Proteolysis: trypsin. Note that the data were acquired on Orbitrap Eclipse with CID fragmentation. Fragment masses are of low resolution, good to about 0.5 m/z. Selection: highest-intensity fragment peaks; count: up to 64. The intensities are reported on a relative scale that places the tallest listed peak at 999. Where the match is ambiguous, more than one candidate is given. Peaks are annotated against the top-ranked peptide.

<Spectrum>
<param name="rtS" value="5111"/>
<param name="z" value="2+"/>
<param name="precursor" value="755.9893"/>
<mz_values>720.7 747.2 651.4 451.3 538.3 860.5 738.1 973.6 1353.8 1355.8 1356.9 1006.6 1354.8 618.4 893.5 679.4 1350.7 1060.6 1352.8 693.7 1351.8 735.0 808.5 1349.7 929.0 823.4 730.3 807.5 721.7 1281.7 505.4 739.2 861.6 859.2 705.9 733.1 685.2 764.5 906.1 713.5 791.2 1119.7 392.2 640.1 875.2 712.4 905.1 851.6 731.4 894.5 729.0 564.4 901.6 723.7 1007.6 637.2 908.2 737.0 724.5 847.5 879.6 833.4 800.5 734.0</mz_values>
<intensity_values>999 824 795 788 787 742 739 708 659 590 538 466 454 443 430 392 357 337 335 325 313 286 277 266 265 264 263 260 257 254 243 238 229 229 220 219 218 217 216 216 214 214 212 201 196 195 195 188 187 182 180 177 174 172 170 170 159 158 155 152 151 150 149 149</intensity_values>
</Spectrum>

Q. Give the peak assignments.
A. 451.3 y1 +K(+304.21), 538.3 y2 +S, 651.4 y3 +L, 764.5 y4 +I, 893.5 y5 +E, 1006.6 y6 +L, 1119.7 y7 +I, 392.2 b1 +(+304.21)-S, 505.4 b2 +I, 618.4 b3 +L, 860.5 b5 +EI, 973.6 b6 +L, 1060.6 b7 +S, 747.2 precursor-18(2+), 861.6 b5 M+1, 894.5 y5 M+1, 1007.6 y6 M+1

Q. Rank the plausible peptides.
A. (+304.21)-SILEILSK(+304.21)
ID confidence: 99%

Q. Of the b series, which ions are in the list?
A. b1, b2, b3, b5, b6 and b7.

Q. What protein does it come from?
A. Serine-protein kinase ATM (ATM, Q13315), residues 1403 to 1410.

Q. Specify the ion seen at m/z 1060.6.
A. m/z 1060.6 represents b7, namely the first 7 residues (SILEILS), charge 1+.

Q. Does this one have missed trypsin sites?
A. No.